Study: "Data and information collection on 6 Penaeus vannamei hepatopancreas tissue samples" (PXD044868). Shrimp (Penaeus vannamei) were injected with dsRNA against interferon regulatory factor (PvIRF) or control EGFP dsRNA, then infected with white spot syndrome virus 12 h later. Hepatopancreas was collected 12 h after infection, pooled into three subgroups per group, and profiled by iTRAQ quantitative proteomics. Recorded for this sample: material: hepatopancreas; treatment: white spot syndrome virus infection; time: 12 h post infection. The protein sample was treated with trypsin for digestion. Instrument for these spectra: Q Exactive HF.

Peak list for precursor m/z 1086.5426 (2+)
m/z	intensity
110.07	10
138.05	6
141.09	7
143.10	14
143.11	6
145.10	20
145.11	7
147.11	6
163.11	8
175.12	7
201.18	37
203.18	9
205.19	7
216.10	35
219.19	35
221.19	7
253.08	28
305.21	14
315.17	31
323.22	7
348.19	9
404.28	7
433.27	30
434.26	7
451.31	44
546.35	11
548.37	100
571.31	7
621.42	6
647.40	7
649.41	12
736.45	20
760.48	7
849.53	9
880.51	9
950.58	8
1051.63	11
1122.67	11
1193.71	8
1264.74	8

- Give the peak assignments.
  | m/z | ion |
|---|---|
| 451.31 | y1 |
| 548.37 | y2 |
| 649.41 | y3 |
| 736.45 | y4 |
| 849.53 | y5 |
| 950.58 | y6 |
| 1051.63 | y7 |
| 1122.67 | y8 |
| 1193.71 | y9 |
| 1264.74 | y10 |
| 216.10 | b2 |
| 315.17 | b3 |

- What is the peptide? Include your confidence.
  TNVMEDSMAAATTLSTPK(+304.21)
Certainty: 99%

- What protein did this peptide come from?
  Putative charged multivesicular body protein 1b isoform X1 (C7M84_012057, A0A3R7NXT9), residues 38 to 55.

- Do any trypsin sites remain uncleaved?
  Missed cleavages: none.